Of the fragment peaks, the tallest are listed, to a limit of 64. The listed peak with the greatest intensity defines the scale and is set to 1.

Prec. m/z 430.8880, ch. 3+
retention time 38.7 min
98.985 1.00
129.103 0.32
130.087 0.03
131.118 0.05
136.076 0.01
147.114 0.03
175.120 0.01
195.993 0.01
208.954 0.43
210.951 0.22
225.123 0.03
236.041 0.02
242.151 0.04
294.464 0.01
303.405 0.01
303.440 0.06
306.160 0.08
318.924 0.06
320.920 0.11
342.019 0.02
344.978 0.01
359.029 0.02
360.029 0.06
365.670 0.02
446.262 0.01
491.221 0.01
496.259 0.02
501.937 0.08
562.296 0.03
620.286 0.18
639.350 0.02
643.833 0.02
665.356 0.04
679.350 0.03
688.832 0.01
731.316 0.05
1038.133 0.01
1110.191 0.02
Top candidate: unassigned
Neutral mass: 1289.642 Da

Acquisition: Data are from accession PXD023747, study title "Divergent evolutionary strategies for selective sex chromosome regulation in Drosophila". Taxonomy: Drosophila virilis. The study asks how the dosage compensation complex selects X-chromosome binding sites in Drosophila virilis compared with D. melanogaster. FLAG-tagged virilis MSL2 was affinity-purified and its interacting proteins identified by label-free mass spectrometry against FLAG-only control pull-downs, with 4 biological replicates each. Conditions of this sample: treatment: FLAG pull-down of MSL2vir-FLAG; extract: anti-FLAG affinity purification, on-bead tryptic digest. Proteins were cut into peptides with trypsin. MS2 spectra: HCD, acquired on Q Exactive HF.